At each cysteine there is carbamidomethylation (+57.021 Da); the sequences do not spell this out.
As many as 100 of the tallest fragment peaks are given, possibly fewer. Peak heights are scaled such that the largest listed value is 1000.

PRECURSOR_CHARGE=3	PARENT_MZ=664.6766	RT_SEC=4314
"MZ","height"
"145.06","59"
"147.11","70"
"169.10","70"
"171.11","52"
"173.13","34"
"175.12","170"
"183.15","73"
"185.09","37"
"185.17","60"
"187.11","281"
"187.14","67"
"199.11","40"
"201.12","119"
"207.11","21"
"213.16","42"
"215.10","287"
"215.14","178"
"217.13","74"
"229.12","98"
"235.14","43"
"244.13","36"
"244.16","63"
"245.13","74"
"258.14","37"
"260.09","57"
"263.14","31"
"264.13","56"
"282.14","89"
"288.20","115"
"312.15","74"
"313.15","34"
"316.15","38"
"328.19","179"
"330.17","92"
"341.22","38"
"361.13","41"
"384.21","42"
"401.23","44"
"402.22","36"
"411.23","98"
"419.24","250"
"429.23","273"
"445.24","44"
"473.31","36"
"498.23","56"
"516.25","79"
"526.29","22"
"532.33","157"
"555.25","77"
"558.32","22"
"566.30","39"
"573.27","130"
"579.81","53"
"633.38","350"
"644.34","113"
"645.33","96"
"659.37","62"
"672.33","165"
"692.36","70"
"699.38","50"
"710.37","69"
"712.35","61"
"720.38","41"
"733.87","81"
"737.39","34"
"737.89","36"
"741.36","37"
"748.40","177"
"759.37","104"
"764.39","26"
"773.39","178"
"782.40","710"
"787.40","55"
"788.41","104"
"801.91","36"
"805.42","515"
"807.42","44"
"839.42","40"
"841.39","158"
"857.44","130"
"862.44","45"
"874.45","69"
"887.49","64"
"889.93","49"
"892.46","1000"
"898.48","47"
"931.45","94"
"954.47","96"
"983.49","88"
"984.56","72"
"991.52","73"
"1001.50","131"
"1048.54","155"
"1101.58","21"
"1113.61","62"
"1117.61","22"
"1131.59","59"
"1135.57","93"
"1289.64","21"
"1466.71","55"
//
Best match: VDITPPSFSGVSGDTIMLR
Reliability: 99%
Mods: none; Elemental formula: C87H142N22O29S; Precursor mass error: +2.3 ppm; Bond coverage: 16 of 18; Protein's organism: Psylliodes chrysocephalus
Annotation:
- 175.12: y1
- 288.20: y2
- 419.24: y3
- 532.33: y4
- 633.38: y5
- 748.40: y6
- 805.42: y7
- 892.46: y8
- 991.52: y9
- 1048.54: y10
- 1135.57: y11
- 733.87: y14²⁺
- 782.40: y15²⁺
- 215.10: b2
- 328.19: b3
- 429.23: b4
- 526.29: b5
- 710.37: b7
- 857.44: b8
- 1001.50: b10
- 402.22: y3-NH3
- 874.45: y8-H2O
- 773.39: y15-H2O²⁺
- 411.23: b4-H2O
- 692.36: b7-H2O
- 839.42: b8-H2O
- 983.49: b10-H2O
- 187.11: a2
- 145.06: SG internal
- 171.11: TP-CO internal
- 185.09: PS internal
- 187.14: IT-CO internal
- 199.11: TP internal
- 201.12: DI-CO internal
- 215.14: IT internal
- 229.12: DI internal
- 244.13: SGV internal
- 260.09: SGD internal
- 264.13: PPS-H2O internal
- 282.14: PPS internal
- 312.15: DIT-H2O internal
- 330.17: DIT internal
- 361.13: SGDT internal
- 516.25: PPSFS internal
- 573.27: PPSFSG internal
Apparently also in the isolation window: IVVCNLYPFVETISNPK (3+, m/z 665.02): y1 147.11, b2 213.16, y2 244.16, y4 445.24, y6 659.37, b6 699.38, y7 788.41, y8 887.49

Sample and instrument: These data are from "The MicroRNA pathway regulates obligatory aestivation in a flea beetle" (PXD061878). The biological source of the sample is Psylliodes chrysocephalus. Sample conditions: material: whole body, adult females (pool of 4). The proteins had been digested by trypsin. Spectra from Q Exactive, fragmentation method HCD.